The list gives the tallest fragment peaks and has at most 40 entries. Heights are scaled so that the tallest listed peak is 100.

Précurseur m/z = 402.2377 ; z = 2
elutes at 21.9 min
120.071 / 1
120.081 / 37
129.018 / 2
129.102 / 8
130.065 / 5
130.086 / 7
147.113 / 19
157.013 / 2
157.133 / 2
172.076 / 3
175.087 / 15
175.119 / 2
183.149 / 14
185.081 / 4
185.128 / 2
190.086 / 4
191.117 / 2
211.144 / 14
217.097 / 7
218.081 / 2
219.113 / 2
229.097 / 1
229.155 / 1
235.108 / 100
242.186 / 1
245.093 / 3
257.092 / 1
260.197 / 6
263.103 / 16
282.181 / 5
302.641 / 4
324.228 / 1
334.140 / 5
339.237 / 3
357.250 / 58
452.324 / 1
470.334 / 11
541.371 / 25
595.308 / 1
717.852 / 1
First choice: DFALPLK (very strong)
Molecular formula: C39H62N8O10
Precursor mass error: +2.4 ppm
Matched intensity: 86%
Backbone bonds with an ion: 5 of 6
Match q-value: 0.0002
Taxon: Brachypodium distachyon
Observed mass: 802.461 Da
Order taken from the database: D1-F2
Interpreted peaks:
a2 235.11
y3 357.25
immonium F 120.08
y5 541.37
y1 147.11
b2 263.10
internal-LP 211.14
internal-LP-CO 183.15
y4 470.33
y1-H2O 129.10
y1-NH3 130.09
y2 260.20
internal-ALP 282.18
b3 334.14
b2-H2O 245.09
y3-H2O 339.24
internal-AL 185.13
internal-AL-CO 157.13
internal-FA-CO 191.12
internal-FA 219.11
y4-H2O 452.32
internal-LPL 324.23
y2-H2O 242.19

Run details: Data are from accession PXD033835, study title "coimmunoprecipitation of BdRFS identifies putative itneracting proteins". The material is from Brachypodium distachyon. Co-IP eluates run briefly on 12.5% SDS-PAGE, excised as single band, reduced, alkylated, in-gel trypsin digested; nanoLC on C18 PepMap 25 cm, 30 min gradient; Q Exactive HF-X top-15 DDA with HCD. Sample details: material: leaf; health: healthy; extract: co-immunoprecipitation eluate, in-gel trypsin digest. Proteins were proteolysed with trypsin. The experiment used HCD for fragmentation.